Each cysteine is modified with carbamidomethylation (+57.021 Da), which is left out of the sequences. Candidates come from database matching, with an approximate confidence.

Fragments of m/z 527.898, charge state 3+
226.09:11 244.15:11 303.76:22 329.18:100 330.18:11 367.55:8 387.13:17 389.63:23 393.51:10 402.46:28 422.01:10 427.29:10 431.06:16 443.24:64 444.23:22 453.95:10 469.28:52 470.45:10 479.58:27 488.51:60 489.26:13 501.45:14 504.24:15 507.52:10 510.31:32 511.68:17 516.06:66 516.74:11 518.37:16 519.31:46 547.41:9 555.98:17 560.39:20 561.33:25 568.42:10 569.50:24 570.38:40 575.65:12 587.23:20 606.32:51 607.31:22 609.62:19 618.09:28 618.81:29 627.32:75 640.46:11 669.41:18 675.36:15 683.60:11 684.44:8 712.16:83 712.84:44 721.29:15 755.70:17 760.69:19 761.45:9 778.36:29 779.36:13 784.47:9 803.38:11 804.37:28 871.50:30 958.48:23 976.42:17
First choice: KASGSEN[Deamidated]EGDYNPGR - 0.75
Ions assigned: 329.18 is y(3), 627.32 is b(12)^2, 443.24 is y(4), 488.51 is b(10)^2, 606.32 is y(5), 570.38 is b(11)^2, 778.36 is y(7), 804.37 is b(8), 389.63 is y(7)^2, 607.31 is y(5) isotope, 444.23 is y(4) isotope, 303.76 is y(5)^2, 976.42 is b(10), 511.68 is y(9)^2, 675.36 is b(7), 721.29 is y(6), 779.36 is y(7) isotope

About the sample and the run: The sample was taken from Homo sapiens. Conditions of this sample: strain: HEK293 (protein source); material: recombinant deubiquitinated TOP2B protein, gel band; method: nano C18 LC-MS/MS, LTQ-Orbitrap Velos Pro, CID top-10. The digest was prepared with trypsin. Which fragmentation method? CID. Fragment tolerance: 0.5 m/z.